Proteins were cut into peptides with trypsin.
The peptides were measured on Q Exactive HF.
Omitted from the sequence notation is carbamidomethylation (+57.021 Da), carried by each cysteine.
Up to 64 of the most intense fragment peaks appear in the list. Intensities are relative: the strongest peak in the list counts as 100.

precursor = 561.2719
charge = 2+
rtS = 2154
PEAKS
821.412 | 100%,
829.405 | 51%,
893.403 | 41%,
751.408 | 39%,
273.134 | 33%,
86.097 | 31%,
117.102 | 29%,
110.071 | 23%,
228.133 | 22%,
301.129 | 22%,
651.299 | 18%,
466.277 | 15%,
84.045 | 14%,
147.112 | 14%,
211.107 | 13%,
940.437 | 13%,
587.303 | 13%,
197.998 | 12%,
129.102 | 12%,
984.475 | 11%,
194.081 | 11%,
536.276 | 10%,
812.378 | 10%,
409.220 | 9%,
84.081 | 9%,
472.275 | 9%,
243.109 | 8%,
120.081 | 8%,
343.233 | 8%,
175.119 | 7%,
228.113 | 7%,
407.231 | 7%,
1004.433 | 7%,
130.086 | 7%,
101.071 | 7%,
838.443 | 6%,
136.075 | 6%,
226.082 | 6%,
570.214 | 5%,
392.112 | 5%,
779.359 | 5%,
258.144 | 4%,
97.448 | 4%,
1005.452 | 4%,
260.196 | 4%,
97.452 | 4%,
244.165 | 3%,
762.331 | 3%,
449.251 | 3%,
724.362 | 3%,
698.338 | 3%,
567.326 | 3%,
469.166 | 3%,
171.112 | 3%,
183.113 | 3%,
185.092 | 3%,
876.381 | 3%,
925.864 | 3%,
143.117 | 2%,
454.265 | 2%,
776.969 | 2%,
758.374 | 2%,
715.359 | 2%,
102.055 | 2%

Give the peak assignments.
- y1 +R, 175.119
- y3 +FS, 409.220
- y6 +ISD, 724.362
- y7 +P, 821.412
- y8 +Y, 984.475
- b2 +HY, 301.129
- a2, 273.134
- immonium L/I, 86.097
- immonium H, 110.071
- immonium F, 120.081
- immonium Y, 136.075

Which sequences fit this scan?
{"HYPISDFSR": "almost certain, 99%"}
Probably mixed in: LGLSPSTPPPR/2 at m/z 561.32, with b2 171.112, y4 466.277, y5 567.326, y7 751.408, y8 838.443